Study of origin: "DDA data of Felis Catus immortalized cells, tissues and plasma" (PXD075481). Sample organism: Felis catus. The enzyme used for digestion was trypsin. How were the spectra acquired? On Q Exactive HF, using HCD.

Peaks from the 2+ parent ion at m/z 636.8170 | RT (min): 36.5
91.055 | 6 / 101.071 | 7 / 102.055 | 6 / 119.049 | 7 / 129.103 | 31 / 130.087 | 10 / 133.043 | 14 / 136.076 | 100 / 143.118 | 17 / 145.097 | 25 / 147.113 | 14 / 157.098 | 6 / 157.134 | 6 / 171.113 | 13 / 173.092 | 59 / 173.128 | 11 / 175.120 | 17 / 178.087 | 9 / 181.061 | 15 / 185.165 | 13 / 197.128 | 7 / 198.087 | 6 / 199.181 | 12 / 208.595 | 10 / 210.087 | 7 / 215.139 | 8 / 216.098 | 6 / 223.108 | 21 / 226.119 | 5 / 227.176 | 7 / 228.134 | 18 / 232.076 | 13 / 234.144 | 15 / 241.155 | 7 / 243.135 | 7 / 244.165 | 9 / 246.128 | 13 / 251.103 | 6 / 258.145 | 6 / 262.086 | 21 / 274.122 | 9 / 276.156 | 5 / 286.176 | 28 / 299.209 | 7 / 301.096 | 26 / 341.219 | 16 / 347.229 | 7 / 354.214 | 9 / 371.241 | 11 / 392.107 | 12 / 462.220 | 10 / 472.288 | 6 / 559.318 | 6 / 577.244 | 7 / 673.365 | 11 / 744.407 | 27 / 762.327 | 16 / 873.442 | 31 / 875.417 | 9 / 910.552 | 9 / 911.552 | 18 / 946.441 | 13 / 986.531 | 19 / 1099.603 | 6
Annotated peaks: immonium Q = 101.071; immonium E = 102.055; y1-H2O = 129.103; y1-NH3 = 130.087; a2 = 143.118; y1 = 147.113; b2 = 171.113; b3 = 228.134; y2-H2O = 258.145; y2 = 276.156; y4 = 462.220; y5 = 577.244; y7 = 762.327; y8 = 875.417; y9 = 946.441
Ranking:
1. GLGVALGQDGEEK (prob. 90%)
Modified residues: none
Chemical formula: C53H89N15O21
Calculated mass: 1271.6357 Da
Source protein: EF-hand domain-containing protein (SLC25A24, A0ABI7Y9C3)
Taxon: Felis catus
Likely co-fragmented peptide: TALLEANSTPVR (2+, m/z 636.35): b2 = 173.092; y1 = 175.120; b3 = 286.176; y3 = 371.241; y4 = 472.288; y5 = 559.318; y6 = 673.365; y8 = 873.442; y9 = 986.531